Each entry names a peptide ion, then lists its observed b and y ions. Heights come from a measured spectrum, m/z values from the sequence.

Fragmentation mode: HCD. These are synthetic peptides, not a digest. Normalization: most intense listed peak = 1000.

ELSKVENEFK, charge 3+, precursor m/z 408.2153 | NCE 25
147.113, 116 y1;
243.134, 17 b2;
269.137, 12 y4++;
294.181, 277 y2;
383.193, 35 y6++;
423.224, 56 y3;
447.240, 202 y7++;
490.756, 1000 y8++;
537.267, 340 y4;
547.298, 72 y9++;
666.309, 222 y5;
765.378, 330 y6;
800.415, 6 b7

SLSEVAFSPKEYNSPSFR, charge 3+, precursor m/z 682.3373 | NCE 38
175.119, 677 y1;
201.123, 1000 b2;
288.155, 159 b3;
322.187, 50 y2;
506.272, 339 y4;
564.278, 298 y9++;
593.304, 231 y5;
612.804, 531 y10++;
656.320, 235 y11++;
707.347, 274 y6;
729.854, 55 y12++;
765.373, 271 y13++;
814.907, 91 y14++;
870.410, 491 y7;
922.944, 78 y16++;
999.453, 606 y8;
1127.548, 157 y9;
1224.601, 595 y10;
1311.633, 277 y11;
1458.701, 136 y12;
1529.738, 55 y13

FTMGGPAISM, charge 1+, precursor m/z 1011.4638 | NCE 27
150.058, 12 y1;
237.090, 39 y2;
249.123, 26 b2;
350.174, 106 y3;
380.164, 24 b3;
421.212, 25 y4;
437.185, 53 b4;
494.207, 147 b5;
518.264, 1000 y5;
575.286, 251 y6;
591.260, 65 b6;
632.307, 176 y7;
662.297, 953 b7;
763.348, 221 y8;
775.381, 811 b8;
862.413, 204 b9;
864.395, 32 y9

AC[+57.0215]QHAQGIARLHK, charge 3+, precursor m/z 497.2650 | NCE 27
147.113, 275 y1;
232.075, 421 b2;
249.100, 73 b4++;
284.172, 33 y2;
360.134, 104 b3;
369.243, 23 y6++;
377.158, 30 b7++;
397.753, 71 y7++;
461.783, 53 y8++;
547.270, 103 b10++;
565.831, 857 y10++;
568.230, 107 b5;
603.812, 178 b11++;
624.394, 192 y5;
629.860, 1000 y11++;
672.341, 757 b12++;
709.875, 331 y12++;
753.310, 79 b7;
794.500, 142 y7;
922.558, 72 y8;
993.595, 65 y9

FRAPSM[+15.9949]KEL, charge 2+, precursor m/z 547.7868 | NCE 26
132.102, 7 y1;
261.145, 42 y2;
304.177, 47 b2;
353.671, 10 b6++;
375.214, 44 b3;
389.239, 67 y3;
417.718, 141 b7++;
472.267, 13 b4;
482.239, 1000 b8++;
559.299, 50 b5;
706.334, 285 b6;
720.360, 25 y6;
791.397, 45 y7;
834.429, 205 b7

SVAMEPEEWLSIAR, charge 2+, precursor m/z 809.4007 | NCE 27
175.119, 14 y1;
187.108, 97 b2;
246.156, 44 y2;
258.145, 238 b3;
359.240, 20 y3;
389.185, 87 b4;
446.272, 76 y4;
518.228, 100 b5;
550.790, 229 y9++;
559.356, 43 y5;
615.312, 31 y10++;
680.832, 23 y11++;
716.350, 44 y12++;
745.436, 58 y6;
873.366, 12 b8;
874.478, 36 y7;
1003.521, 24 y8;
1100.573, 1000 y9;
1172.529, 8 b10;
1229.616, 218 y10;
1360.657, 88 y11;
1431.694, 85 y12